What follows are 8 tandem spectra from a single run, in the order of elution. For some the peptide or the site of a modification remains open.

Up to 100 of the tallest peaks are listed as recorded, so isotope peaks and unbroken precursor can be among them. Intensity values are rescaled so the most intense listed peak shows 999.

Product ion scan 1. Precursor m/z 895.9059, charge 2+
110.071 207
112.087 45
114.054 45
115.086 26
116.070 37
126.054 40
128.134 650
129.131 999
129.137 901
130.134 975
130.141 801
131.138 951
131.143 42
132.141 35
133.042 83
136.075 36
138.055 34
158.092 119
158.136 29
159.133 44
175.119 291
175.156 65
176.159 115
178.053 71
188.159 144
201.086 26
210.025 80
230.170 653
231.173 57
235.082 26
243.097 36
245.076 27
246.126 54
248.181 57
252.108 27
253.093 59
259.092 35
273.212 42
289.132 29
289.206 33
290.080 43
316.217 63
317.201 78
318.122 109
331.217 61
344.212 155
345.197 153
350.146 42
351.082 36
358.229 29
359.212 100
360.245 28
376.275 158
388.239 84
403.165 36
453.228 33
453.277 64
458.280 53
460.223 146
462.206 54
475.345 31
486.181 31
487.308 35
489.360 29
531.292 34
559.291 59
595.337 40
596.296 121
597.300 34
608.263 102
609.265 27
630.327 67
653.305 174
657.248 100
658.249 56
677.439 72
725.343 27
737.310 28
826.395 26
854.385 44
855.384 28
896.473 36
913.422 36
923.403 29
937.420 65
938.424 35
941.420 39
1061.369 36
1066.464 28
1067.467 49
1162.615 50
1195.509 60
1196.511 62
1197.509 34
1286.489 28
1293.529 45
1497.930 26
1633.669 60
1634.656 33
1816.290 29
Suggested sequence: [+229.1629]-NHDEESLEC[+57.0215]LC[+57.0215]R
Probability correct: 99%
Chemical formula: C68[13C]4H116N21[15N]O27S2
Mass error: +2.6 ppm
Bonds covered: 8 of 11
Precursor neutral mass: 1789.797 Da
Ions assigned: 110.07 (imm. H), 112.09 (imm. R-17), 128.13 (reporter ion), 129.13 (reporter ion), 129.14 (reporter ion), 130.13 (reporter ion), 130.14 (reporter ion), 131.14 (reporter ion), 131.14 (reporter ion), 132.14 (reporter ion iso1), 133.04 (imm. C(cam)), 158.09 (y1-17), 175.12 (y1), 230.17 (cleaved tag), 231.17 (cleaved tag iso1), 316.22 (a1), 318.12 (y2-17), 344.21 (b1), 403.17 (internal LEC[+57.0215]), 453.28 (a2), 462.21 (b6-18^2), 596.30 (b3), 597.30 (b3 iso1), 608.26 (y4), 609.27 (y4 iso1), 725.34 (b4), 737.31 (y5), 854.39 (b5), 855.38 (b5 iso1), 913.42 (a6), 923.40 (b6-18), 937.42 (y7), 938.42 (y7 iso1), 941.42 (b6), 1066.46 (y8), 1195.51 (y9), 1196.51 (y9 iso1), 1197.51 (y9 iso2)

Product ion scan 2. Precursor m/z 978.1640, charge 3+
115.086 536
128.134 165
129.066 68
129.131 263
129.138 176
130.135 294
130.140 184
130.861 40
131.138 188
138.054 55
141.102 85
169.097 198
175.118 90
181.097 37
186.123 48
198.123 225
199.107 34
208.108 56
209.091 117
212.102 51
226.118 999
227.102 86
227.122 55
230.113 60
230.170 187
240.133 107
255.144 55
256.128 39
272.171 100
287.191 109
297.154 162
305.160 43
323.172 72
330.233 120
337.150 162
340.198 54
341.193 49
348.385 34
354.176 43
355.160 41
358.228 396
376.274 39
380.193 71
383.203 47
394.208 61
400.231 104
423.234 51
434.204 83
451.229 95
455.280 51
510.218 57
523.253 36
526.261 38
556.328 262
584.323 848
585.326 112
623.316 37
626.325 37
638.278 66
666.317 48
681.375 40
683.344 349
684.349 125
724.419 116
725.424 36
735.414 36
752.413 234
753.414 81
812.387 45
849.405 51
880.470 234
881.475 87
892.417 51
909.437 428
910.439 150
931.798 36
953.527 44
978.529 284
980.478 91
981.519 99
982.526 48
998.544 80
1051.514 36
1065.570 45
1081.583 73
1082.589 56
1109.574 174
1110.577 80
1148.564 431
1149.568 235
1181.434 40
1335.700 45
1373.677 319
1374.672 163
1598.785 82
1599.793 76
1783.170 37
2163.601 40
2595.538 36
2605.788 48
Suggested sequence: [+229.1629]-GAPEPAQTQPQPQPQPAAPEGPEQPR
Probability correct: 99%
Chemical formula: C124[13C]4H199N36[15N]O42
Mass error: +0.8 ppm
Bonds covered: 21 of 25
Precursor neutral mass: 2931.470 Da
Ions assigned: 128.13 (reporter ion), 129.13 (reporter ion), 129.14 (reporter ion), 130.14 (reporter ion), 130.14 (reporter ion), 131.14 (reporter ion), 141.10 (internal AP-28), 169.10 (internal AP), 175.12 (y1), 198.12 (internal QP-28), 199.11 (internal PE-28), 209.09 (internal PE-18), 212.10 (internal QT-18), 226.12 (internal QP), 227.10 (internal PE), 227.12 (internal QP iso1), 230.11 (internal QT), 230.17 (cleaved tag), 240.13 (internal PAA), 255.14 (y2-17), 272.17 (y2), 287.19 (b1), 297.15 (internal PAQ), 323.17 (internal PQP), 330.23 (a2), 337.15 (internal PEQ-18), 354.18 (internal QPQ), 355.16 (internal PEQ), 358.23 (b2), 383.20 (y3-17), 394.21 (internal PQPA), 400.23 (y3), 451.23 (internal QPQP), 455.28 (b3), 510.22 (internal PEGPE), 523.25 (internal PEPAQ), 526.26 (y10^2), 556.33 (a4), 584.32 (b4), 585.33 (b4 iso1), 623.32 (internal PAQTQP), 626.33 (y5), 638.28 (internal PEGPEQ), 666.32 (y6-17), 681.38 (b5), 683.34 (y6), 684.35 (y6 iso1), 724.42 (a6), 725.42 (a6 iso1), 752.41 (b6), 753.41 (b6 iso1), 812.39 (y7), 880.47 (b7), 881.48 (b7 iso1), 892.42 (y8-17), 909.44 (y8), 910.44 (y8 iso1), 953.53 (a8), 980.48 (y9), 981.52 (b8), 982.53 (b8 iso1), 1051.51 (y10), 1081.58 (a9), 1082.59 (a9 iso1), 1109.57 (b9), 1110.58 (b9 iso1), 1148.56 (y11), 1149.57 (y11 iso1), 1373.68 (y13), 1374.67 (y13 iso1), 1598.79 (y15), 1599.79 (y15 iso1)

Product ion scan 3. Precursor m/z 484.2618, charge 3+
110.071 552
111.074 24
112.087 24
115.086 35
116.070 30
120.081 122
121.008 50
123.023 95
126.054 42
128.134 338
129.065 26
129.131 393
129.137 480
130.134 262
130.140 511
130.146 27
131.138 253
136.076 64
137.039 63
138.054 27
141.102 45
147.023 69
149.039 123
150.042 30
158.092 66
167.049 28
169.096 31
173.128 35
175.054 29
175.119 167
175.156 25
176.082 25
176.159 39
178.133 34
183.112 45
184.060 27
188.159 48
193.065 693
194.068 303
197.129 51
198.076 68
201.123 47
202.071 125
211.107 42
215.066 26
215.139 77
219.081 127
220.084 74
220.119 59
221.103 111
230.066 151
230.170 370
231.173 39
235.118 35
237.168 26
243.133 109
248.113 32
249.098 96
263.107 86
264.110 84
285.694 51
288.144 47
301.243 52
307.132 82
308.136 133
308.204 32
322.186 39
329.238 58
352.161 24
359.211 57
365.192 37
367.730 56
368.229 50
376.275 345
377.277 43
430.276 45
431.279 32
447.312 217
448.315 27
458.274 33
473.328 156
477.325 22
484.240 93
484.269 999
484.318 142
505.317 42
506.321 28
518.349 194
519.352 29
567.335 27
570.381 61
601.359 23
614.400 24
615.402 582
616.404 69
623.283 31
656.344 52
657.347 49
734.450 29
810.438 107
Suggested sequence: [+229.1629]-TQSAS[+79.9663]PPPK[+229.1629]
Probability correct: 65%
Could also be: [+229.1629]-TQS[+79.9663]ASPPPK[+229.1629] (prob. 5%)
Precursor neutral mass: 1449.764 Da
Ions assigned (first sequence): 128.13 (reporter ion), 129.13 (reporter ion), 129.14 (reporter ion), 130.13 (reporter ion), 130.14 (reporter ion), 130.15 (reporter ion), 131.14 (reporter ion), 230.17 (cleaved tag), 231.17 (cleaved tag iso1), 237.17 (y2^2), 285.69 (y3^2), 376.28 (y1), 377.28 (y1 iso1), 473.33 (y2), 570.38 (y3)

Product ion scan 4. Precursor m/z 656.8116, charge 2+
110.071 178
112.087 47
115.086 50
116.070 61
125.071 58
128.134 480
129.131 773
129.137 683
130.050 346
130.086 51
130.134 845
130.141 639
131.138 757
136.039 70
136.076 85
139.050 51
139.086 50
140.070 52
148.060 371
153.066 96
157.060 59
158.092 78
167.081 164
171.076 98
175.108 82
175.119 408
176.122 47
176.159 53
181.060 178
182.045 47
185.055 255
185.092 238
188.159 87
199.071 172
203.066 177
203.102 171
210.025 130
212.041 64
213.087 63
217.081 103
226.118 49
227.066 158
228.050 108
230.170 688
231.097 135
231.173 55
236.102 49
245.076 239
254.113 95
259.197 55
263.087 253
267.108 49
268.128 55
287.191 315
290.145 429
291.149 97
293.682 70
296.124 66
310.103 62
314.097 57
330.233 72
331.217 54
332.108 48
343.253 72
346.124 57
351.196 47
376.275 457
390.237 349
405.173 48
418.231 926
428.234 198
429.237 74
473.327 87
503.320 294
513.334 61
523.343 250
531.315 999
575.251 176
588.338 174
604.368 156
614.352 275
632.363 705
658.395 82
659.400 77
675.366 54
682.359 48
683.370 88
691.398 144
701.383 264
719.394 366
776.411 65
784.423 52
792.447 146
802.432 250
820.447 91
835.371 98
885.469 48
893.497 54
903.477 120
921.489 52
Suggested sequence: [+229.1629]-GMLTSTTEDE
Probability correct: 99%
Chemical formula: C50[13C]4H90N11[15N]O23S
Mass error: +1.5 ppm
Bonds covered: 9 of 9
Precursor neutral mass: 1311.609 Da
Ions assigned: 128.13 (reporter ion), 129.13 (reporter ion), 129.14 (reporter ion), 130.05 (y1-18), 130.13 (reporter ion), 130.14 (reporter ion), 131.14 (reporter ion), 148.06 (y1), 175.11 (internal TT-28), 185.09 (internal TT-18), 203.10 (internal TT), 213.09 (internal TE-18), 230.17 (cleaved tag), 231.10 (internal TE), 231.17 (cleaved tag iso1), 245.08 (y2-18), 259.20 (a1), 263.09 (y2), 287.19 (b1), 346.12 (internal TED), 390.24 (a2), 418.23 (b2), 503.32 (a3), 531.32 (b3), 604.37 (a4), 614.35 (b4-18), 632.36 (b4), 691.40 (a5), 701.38 (b5-18), 719.39 (b5), 792.45 (a6), 802.43 (b6-18), 820.45 (b6), 893.50 (a7), 903.48 (b7-18), 921.49 (b7)

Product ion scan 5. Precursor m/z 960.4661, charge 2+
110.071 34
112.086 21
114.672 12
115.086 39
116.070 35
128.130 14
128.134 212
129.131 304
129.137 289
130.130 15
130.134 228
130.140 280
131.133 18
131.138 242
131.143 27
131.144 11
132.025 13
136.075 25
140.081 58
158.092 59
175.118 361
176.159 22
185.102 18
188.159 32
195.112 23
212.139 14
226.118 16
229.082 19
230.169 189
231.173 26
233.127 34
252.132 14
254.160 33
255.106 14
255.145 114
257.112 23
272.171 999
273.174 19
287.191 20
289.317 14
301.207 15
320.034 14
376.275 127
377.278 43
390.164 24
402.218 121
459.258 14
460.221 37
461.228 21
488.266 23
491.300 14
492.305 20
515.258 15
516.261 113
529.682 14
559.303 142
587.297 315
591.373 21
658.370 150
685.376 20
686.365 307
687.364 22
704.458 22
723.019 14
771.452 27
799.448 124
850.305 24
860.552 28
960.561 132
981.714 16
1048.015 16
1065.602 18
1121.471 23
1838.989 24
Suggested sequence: [+229.1629]-GDNAVIPYETDEDPR
Probability correct: 99%
Chemical formula: C79[13C]4H127N20[15N]O31
Mass error: +3.4 ppm
Bonds covered: 8 of 14
Precursor neutral mass: 1918.918 Da
Ions assigned: 112.09 (imm. R-17), 128.13 (reporter ion), 128.13 (reporter ion), 129.13 (reporter ion), 129.14 (reporter ion), 130.13 (reporter ion), 130.13 (reporter ion), 130.14 (reporter ion), 131.13 (reporter ion), 131.14 (reporter ion), 131.14 (reporter ion), 131.14 (reporter ion), 136.08 (imm. Y), 158.09 (y1-17), 175.12 (y1), 230.17 (cleaved tag), 231.17 (cleaved tag iso1), 254.16 (y2-18), 255.15 (y2-17), 272.17 (y2), 273.17 (y2 iso1), 287.19 (b1), 390.16 (internal PYE), 402.22 (b2), 488.27 (a3), 516.26 (b3), 559.30 (a4), 587.30 (b4), 658.37 (a5), 686.37 (b5), 687.36 (b5 iso1), 771.45 (a6), 799.45 (b6), 1121.47 (y9)

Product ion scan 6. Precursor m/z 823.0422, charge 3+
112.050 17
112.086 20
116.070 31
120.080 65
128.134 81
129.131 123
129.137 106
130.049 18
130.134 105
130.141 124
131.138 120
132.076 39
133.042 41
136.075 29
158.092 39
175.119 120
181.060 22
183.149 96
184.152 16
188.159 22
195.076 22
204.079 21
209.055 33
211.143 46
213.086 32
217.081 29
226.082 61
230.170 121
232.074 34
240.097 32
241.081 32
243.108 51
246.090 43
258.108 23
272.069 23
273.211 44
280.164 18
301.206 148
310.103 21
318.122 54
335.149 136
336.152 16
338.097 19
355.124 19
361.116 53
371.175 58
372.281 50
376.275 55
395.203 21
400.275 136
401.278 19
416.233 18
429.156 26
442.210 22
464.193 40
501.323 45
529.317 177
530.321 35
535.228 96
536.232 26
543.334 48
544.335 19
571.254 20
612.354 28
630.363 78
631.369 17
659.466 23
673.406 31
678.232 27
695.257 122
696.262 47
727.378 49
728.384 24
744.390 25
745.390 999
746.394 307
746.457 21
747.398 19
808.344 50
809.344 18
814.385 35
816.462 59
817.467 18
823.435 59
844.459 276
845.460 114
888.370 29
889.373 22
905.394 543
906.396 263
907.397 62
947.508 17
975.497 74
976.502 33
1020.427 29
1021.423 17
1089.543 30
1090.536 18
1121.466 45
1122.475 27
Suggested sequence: [+229.1629]-AVETDVMNQETDPLC[+57.0215]AEC[+57.0215]R
Probability correct: 99%
Chemical formula: C96[13C]4H164N27[15N]O38S3
Mass error: +0.8 ppm
Bonds covered: 17 of 18
Precursor neutral mass: 2466.105 Da
Ions assigned: 112.09 (imm. R-17), 128.13 (reporter ion), 129.13 (reporter ion), 129.14 (reporter ion), 130.13 (reporter ion), 130.14 (reporter ion), 131.14 (reporter ion), 133.04 (imm. C(cam)), 158.09 (y1-17), 175.12 (y1), 183.15 (internal PL-28), 184.15 (internal PL-28 iso1), 204.08 (internal C[+57.0215]A-28), 211.14 (internal PL), 213.09 (internal DP), 217.08 (internal TD), 230.17 (cleaved tag), 232.07 (internal C[+57.0215]A), 240.10 (internal QE-18), 243.11 (internal NQ), 246.09 (internal MN), 258.11 (internal QE), 273.21 (a1), 301.21 (b1), 318.12 (y2-17), 335.15 (y2), 336.15 (y2 iso1), 361.12 (internal C[+57.0215]AE), 371.18 (internal PLC[+57.0215]), 372.28 (a2), 400.28 (b2), 401.28 (b2 iso1), 442.21 (internal PLC[+57.0215]A), 464.19 (y3), 501.32 (a3), 529.32 (b3), 530.32 (b3 iso1), 535.23 (y4), 536.23 (y4 iso1), 571.25 (internal PLC[+57.0215]AE), 612.35 (b4-18), 630.36 (b4), 631.37 (b4 iso1), 678.23 (y5-17), 695.26 (y5), 696.26 (y5 iso1), 727.38 (b5-18), 728.38 (b5-18 iso1), 745.39 (b5), 746.39 (b5 iso1), 747.40 (b5 iso2), 808.34 (y6), 809.34 (y6 iso1), 816.46 (a6), 817.47 (a6 iso1), 844.46 (b6), 845.46 (b6 iso1), 888.37 (y7-17), 889.37 (y7-17 iso1), 905.39 (y7), 906.40 (y7 iso1), 907.40 (y7 iso2), 947.51 (a7), 975.50 (b7), 976.50 (b7 iso1), 1020.43 (y8), 1021.42 (y8 iso1), 1089.54 (b8), 1121.47 (y9), 1122.48 (y9 iso1)

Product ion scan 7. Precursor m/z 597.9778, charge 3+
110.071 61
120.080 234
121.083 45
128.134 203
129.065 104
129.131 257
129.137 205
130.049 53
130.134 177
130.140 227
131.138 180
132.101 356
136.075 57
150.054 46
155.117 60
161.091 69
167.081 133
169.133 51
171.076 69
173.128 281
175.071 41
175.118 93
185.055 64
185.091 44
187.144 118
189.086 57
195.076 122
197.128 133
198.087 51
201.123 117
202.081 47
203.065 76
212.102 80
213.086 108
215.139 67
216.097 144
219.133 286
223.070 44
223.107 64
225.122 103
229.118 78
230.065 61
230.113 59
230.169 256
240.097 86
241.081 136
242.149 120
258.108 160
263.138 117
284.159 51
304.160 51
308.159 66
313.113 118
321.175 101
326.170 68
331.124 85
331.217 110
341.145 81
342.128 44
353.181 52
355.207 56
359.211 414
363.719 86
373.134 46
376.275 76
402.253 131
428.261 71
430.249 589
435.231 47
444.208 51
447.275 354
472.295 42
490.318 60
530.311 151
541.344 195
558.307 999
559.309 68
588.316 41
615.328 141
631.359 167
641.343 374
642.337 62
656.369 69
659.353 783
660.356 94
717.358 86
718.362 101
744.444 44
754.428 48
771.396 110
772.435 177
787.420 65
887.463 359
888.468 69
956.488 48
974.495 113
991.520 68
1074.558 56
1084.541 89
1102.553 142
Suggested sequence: [+229.1629]-EAQTLDSQIQETSI
Probability correct: 99%
Chemical formula: C72[13C]4H127N18[15N]O30
Mass error: +0.8 ppm
Bonds covered: 10 of 13
Precursor neutral mass: 1790.912 Da
Ions assigned: 128.13 (reporter ion), 129.13 (reporter ion), 129.14 (reporter ion), 130.13 (reporter ion), 130.14 (reporter ion), 131.14 (reporter ion), 132.10 (y1), 161.09 (internal TS-28), 171.08 (internal TS-18), 175.07 (internal DS-28), 185.06 (internal DS-18), 187.14 (internal TL-28), 189.09 (internal TS), 197.13 (internal TL-18), 198.09 (internal SQ-18), 201.12 (y2-18), 203.07 (internal DS), 212.10 (internal QT-18), 215.14 (internal TL), 216.10 (internal SQ), 219.13 (y2), 229.12 (internal LD), 230.11 (internal QT), 230.17 (cleaved tag), 240.10 (internal QE-18), 242.15 (internal QI), 258.11 (internal QE), 313.11 (internal DSQ-18), 331.12 (internal DSQ), 331.22 (a1), 359.21 (b1), 402.25 (a2), 430.25 (b2), 444.21 (internal LDSQ), 530.31 (a3), 558.31 (b3), 559.31 (b3 iso1), 631.36 (a4), 641.34 (b4-18), 659.35 (b4), 660.36 (b4 iso1), 744.44 (a5), 754.43 (b5-18), 772.44 (b5), 887.46 (b6), 888.47 (b6 iso1), 956.49 (b7-18), 974.50 (b7), 1074.56 (a8), 1084.54 (b8-18), 1102.55 (b8)

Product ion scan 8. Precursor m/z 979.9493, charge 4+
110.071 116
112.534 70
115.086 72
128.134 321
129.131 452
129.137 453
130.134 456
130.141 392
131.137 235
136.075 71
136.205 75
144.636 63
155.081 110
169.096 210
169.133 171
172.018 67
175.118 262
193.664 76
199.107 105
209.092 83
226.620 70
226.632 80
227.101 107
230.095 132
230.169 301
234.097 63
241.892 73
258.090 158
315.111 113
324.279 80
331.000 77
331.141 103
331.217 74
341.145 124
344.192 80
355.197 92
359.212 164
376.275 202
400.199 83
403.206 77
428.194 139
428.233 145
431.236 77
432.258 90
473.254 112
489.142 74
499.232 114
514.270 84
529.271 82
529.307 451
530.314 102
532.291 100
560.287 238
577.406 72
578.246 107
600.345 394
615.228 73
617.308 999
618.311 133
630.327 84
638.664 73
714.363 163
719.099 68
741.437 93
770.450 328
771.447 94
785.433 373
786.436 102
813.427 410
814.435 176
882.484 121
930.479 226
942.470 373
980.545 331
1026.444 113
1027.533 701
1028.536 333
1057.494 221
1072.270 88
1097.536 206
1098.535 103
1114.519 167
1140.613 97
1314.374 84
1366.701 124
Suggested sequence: [+229.1629]-ENSGPVENGVS[+79.9663]DQEGEEQAREPELPC[+57.0215]GLAPAVSR
Probability correct: 90%
Chemical formula: C155[13C]4H256N46[15N]O64PS
Mass error: -2.7 ppm
Bonds covered: 16 of 33
Precursor neutral mass: 3915.768 Da
Ions assigned: 128.13 (reporter ion), 129.13 (reporter ion), 129.14 (reporter ion), 130.13 (reporter ion), 130.14 (reporter ion), 131.14 (reporter ion), 155.08 (internal GP), 169.10 (internal AP), 175.12 (y1), 199.11 (internal EP-28), 209.09 (internal EP-18), 227.10 (internal EP), 230.10 (internal PC[+57.0215]-28), 230.17 (cleaved tag), 258.09 (internal PC[+57.0215]), 315.11 (internal PC[+57.0215]G), 331.14 (internal C[+57.0215]GL), 331.22 (a1), 344.19 (y3-17), 355.20 (internal PAVS), 359.21 (b1), 428.19 (internal LPC[+57.0215]G), 432.26 (y4), 473.25 (b2), 499.23 (internal PC[+57.0215]GLA), 514.27 (y10^2), 529.31 (y5), 530.31 (y5 iso1), 532.29 (a3), 560.29 (b3), 600.35 (y6), 617.31 (b4), 618.31 (b4 iso1), 714.36 (b5), 770.45 (y8), 771.45 (y8 iso1), 785.43 (a6), 786.44 (a6 iso1), 813.43 (b6), 814.44 (b6 iso1), 930.48 (y9), 942.47 (b7), 1027.53 (y10), 1028.54 (y10 iso1), 1140.61 (y11), 1366.70 (y13)

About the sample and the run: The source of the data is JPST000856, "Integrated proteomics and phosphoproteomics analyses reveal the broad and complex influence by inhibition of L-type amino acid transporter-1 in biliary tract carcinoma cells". organism=Homo sapiens. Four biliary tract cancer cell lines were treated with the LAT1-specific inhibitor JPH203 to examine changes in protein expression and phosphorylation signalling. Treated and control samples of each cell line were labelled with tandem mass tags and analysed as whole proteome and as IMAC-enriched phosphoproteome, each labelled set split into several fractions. Sample conditions: strain: KKU-100; material: biliary tract cancer cells; extract: whole proteome. Protein cleavage by trypsin. Spectra from Q Exactive.